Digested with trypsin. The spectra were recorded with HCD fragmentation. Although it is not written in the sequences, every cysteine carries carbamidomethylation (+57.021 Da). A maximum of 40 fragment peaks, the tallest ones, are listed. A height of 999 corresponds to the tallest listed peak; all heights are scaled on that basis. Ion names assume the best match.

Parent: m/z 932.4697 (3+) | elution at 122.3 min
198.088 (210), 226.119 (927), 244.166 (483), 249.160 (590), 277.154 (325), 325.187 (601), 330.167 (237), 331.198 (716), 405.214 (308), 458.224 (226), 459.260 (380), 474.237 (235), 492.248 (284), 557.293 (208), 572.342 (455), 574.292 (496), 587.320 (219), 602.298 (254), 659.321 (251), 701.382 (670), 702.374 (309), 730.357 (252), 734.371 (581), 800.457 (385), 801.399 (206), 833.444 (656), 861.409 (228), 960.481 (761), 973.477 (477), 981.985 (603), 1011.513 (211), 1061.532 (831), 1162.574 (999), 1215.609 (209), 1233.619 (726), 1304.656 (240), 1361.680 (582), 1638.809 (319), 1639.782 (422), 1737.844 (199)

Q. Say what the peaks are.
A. y2 at 244.17 | y3 at 331.20 | y4 at 459.26 | y5 at 572.34 | y6 at 701.38 | y7 at 800.46 | y8 at 960.48 | y9 at 1061.53 | y10 at 1162.57 | y11 at 1233.62 | y12 at 1304.66 | y13 at 1361.68 | y16 at 1638.81 | y17 at 1737.84 | y19^2 at 981.99 | b2 at 277.15 | b3 at 405.21 | b4 at 492.25 | b6 at 734.37 | b7 at 833.44 | y11-H2O at 1215.61 | y19-NH3^2 at 973.48 | b4-H2O at 474.24 | b5-H2O at 587.32 | a2 at 249.16 | internal PQ at 226.12 | internal VPQ at 325.19 | internal SLE at 330.17 | internal QSLE at 458.22 | internal PQVGGY at 602.30

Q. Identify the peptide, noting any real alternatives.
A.
* YIQSLEVPQVGGYGAATTCVEIQSPK: 0.99

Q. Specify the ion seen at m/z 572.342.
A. At m/z 572.342: y5, corresponding to the last 5 residues (IQSPK), charge 1+.

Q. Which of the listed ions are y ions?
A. y2, y3, y4, y5, y6, y7, y8, y9, y10, y11, y12, y13, y16, y17 and y19.

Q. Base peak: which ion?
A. Ion y10 is the peak at m/z 1162.574: the last 10 residues (TTCVEIQSPK), charge 1+.